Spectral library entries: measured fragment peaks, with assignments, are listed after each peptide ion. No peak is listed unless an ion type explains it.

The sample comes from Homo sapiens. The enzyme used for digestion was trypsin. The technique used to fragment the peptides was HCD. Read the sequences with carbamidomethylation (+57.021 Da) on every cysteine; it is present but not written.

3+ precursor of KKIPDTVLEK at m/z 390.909
129.1030   100 "b2++"; 130.0870   62 "y1-NH3"; 147.1134   78 "y1"; 173.1293   20 "TV-CO internal"; 185.1657   15 "VL-CO internal"
201.1244   16 "TV internal"; 213.0881   21 "PD internal"; 213.1600   11 "VL internal"; 215.1400   24 "LE-CO internal"; 240.1716   19 "b2-NH3"
243.1346   22 "LE internal"; 258.1458   60 "y2-H2O"; 276.1566   40 "y2"; 283.1735   10 "b5-NH3++"; 296.1259   12 "PDT-H2O internal"
314.1349   13 "PDT internal"; 353.2562   34 "b3-NH3"; 389.2410   100 "y3"; 488.3102   42 "y4"; 589.3581   24 "y5"
666.3824   12 "b6-NH3"
Probability: 0.99